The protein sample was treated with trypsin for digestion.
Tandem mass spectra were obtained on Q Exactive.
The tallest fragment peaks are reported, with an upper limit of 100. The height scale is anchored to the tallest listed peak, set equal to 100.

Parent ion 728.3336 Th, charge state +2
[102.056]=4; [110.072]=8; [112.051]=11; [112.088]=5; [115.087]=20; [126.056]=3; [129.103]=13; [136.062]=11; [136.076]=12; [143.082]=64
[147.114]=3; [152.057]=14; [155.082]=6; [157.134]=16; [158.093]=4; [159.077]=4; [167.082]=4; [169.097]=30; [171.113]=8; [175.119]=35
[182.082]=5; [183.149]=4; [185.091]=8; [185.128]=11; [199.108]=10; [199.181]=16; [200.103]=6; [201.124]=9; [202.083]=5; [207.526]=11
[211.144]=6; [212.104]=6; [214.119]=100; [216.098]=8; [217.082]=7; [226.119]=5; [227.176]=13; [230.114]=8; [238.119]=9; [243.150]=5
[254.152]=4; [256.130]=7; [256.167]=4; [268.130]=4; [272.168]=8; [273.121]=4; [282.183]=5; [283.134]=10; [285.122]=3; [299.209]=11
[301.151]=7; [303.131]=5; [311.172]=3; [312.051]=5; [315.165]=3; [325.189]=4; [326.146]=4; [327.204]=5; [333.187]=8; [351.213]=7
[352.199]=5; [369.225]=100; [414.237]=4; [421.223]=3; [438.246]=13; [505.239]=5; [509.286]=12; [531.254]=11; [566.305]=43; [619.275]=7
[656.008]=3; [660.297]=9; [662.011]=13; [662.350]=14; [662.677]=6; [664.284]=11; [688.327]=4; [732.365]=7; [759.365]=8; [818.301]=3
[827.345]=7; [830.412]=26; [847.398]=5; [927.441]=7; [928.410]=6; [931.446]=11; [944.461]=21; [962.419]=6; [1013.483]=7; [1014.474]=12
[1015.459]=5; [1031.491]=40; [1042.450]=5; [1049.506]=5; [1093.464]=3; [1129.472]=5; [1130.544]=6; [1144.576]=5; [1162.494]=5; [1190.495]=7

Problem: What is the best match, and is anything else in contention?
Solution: AAALSNTYGAS[+79.9663]PPR
Probability: 0.99

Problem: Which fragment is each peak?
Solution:
b3 214.119
y3 369.225
b2 143.082
y6-H3PO4 566.305
y10-H3PO4 1031.491
y1 175.119
y8-H3PO4 830.412
y9-H3PO4 944.461
a2 115.087
AL-CO internal 157.134
y4-H3PO4 438.246
immonium Y 136.076
y5-H3PO4 509.286
a4 299.209
y6 664.284
AL internal 185.128
LS internal 201.124
NT internal 216.098
y2 272.168
y3-H2O 351.213
y7 827.345
y10 1129.472
y9 1042.450
SN internal 202.083
SNT internal 303.131
y3-NH3 352.199
y11-H3PO4 1144.576
immonium R-NH3 112.088
b4 327.204
AAL internal 256.167
y1-NH3 158.093
b5 414.237
LSN internal 315.165
SNT-H2O internal 285.122

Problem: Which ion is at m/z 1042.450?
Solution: m/z 1042.450 is identified as y9, representing the last 9 residues (NTYGASPPR), charge 1+.

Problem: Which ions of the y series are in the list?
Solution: y1, y2, y3, y6, y7, y9 and y10.

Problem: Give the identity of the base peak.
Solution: You are looking at b3 at m/z 214.119, which corresponds to the first 3 residues (AAA), charge 1+.

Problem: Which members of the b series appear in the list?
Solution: b2, b3, b4 and b5.